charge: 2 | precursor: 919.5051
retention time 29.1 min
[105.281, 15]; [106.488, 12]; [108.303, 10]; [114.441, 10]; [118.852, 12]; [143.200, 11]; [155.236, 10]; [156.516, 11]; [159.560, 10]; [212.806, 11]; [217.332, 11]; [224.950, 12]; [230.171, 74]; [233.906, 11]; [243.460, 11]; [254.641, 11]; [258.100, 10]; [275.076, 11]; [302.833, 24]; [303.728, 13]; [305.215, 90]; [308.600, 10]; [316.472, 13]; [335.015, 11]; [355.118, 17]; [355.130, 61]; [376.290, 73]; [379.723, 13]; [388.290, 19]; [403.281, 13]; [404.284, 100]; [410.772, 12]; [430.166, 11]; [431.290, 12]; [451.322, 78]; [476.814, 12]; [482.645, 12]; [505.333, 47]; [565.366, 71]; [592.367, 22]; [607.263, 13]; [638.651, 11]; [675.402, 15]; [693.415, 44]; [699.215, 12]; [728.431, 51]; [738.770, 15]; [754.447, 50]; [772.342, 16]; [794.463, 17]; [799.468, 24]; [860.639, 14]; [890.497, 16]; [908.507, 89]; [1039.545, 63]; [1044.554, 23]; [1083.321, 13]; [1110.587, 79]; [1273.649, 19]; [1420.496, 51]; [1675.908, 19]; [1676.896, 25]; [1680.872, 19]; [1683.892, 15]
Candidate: [TMTpro]-VTSTTNMAYNK[TMTpro] (confidence 0.99)
Share of listed intensity explained: 54%
Cleavages seen: 10 of 10
Observed mass: 1836.996 Da
Fragment matches:
intact tag 305.215
a1 376.290
b1 404.284
y1 451.322
b2 505.333
y2 565.366
b3 592.367
b4-H2O 675.402
b4 693.415
y3 728.431
b5 794.463
y4 799.468
b6-H2O 890.497
b6 908.507
b7 1039.545
y6 1044.554
b8 1110.587
b9 1273.649

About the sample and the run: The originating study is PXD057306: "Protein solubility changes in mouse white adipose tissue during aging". The sample originates from Mus musculus. Sample conditions: run type: fraction series; material: white adipose tissue; fraction: basic pH reverse phase fraction 34. Protease for the digest: trypsin. Fragmentation by HCD; spectra measured on Q Exactive HF.